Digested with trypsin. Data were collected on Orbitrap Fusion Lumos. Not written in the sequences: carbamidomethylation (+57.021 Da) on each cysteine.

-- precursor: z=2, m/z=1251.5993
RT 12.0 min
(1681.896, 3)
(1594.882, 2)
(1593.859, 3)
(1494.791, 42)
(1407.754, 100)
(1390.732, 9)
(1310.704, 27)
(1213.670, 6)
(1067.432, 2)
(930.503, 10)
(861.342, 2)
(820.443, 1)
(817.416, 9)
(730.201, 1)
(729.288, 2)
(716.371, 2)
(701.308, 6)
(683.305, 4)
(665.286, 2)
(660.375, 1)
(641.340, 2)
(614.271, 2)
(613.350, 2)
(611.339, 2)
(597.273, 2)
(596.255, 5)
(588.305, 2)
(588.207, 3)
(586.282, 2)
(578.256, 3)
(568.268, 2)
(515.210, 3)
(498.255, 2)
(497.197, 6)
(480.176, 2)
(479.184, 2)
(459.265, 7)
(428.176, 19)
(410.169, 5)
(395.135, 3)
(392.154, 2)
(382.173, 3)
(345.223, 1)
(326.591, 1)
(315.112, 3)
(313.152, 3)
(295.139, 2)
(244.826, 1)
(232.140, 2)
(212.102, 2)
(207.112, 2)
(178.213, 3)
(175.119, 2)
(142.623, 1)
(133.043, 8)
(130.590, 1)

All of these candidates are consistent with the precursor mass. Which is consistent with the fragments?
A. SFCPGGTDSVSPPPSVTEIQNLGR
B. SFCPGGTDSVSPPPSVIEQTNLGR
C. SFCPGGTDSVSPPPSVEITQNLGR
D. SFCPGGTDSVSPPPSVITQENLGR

Option D. b and y ion matches: 11 for A, 12 for B, 11 for C and 14 for D.

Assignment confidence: high, 99%
Matched peaks:
m/z 1407.754: y13
m/z 1494.791: y14
m/z 1310.704: y12
m/z 428.176: internal PGGTD
m/z 930.503: y8
m/z 1390.732: y13-NH3
m/z 817.416: y7
m/z 133.043: imm. C(cam)
m/z 459.265: y4
m/z 1213.670: y11
m/z 395.135: b3
m/z 515.210: internal PGGTDS
m/z 313.152: internal PGGT
m/z 1593.859: y15
m/z 315.112: internal CPG
m/z 716.371: y6
m/z 232.140: y2
m/z 588.305: y5
m/z 207.112: a2
m/z 212.102: internal PGG
m/z 175.119: y1
m/z 345.223: y3